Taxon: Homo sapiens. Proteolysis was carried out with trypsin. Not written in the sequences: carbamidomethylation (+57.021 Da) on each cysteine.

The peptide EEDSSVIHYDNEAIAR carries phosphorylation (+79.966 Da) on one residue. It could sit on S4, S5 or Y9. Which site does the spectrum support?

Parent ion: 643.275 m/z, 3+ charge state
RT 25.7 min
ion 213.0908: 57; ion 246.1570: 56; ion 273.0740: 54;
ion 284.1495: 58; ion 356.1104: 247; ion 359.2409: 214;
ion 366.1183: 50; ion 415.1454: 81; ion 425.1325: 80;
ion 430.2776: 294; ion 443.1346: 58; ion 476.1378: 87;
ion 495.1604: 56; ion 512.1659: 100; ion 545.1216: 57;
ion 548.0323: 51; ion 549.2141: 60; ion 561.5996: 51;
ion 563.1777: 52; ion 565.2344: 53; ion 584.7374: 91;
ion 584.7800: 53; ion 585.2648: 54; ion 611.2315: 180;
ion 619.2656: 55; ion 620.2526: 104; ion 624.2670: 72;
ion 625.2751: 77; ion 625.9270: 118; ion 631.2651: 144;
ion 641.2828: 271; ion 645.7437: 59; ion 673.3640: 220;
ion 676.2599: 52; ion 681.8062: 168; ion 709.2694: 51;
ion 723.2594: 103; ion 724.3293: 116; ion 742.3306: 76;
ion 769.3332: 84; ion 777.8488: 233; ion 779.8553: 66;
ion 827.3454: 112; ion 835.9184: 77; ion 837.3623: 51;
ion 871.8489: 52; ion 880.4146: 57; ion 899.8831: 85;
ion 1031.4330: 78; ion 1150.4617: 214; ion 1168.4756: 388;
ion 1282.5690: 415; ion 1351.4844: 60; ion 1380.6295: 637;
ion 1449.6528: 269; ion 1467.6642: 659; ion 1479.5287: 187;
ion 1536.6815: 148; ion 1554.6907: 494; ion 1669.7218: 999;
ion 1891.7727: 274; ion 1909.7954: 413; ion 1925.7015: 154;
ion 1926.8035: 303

y10 2+ at 641.2828, y9 at 1168.4756 and y11 at 1380.6295 will fit Y9 but will not fit S5. Modification at Y9 explains y9 at 1168.4756, y11 at 1380.6295 and y12 at 1467.6642; modification at S4 does not. EEDSSVIHY[Phospho]DNEAIAR, modified at Y9.

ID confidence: 99%
Annotated peaks: 246.1570 [y2], 356.1104 [b3-H2O], 359.2409 [y3], 430.2776 [y4], 443.1346 [b4-H2O], 584.7374 [y9 2+], 641.2828 [y10 2+], 673.3640 [y6], 681.8062 [y11-H2O 2+], 742.3306 [b7-H2O], 769.3332 [y13-NH3 2+], 777.8488 [y13 2+], 899.8831 [y15 2+], 1031.4330 [y8], 1150.4617 [y9-H2O], 1168.4756 [y9], 1351.4844 [b11-H2O], 1380.6295 [y11], 1449.6528 [y12-H2O], 1467.6642 [y12], 1536.6815 [y13-H2O], 1554.6907 [y13], 1669.7218 [y14]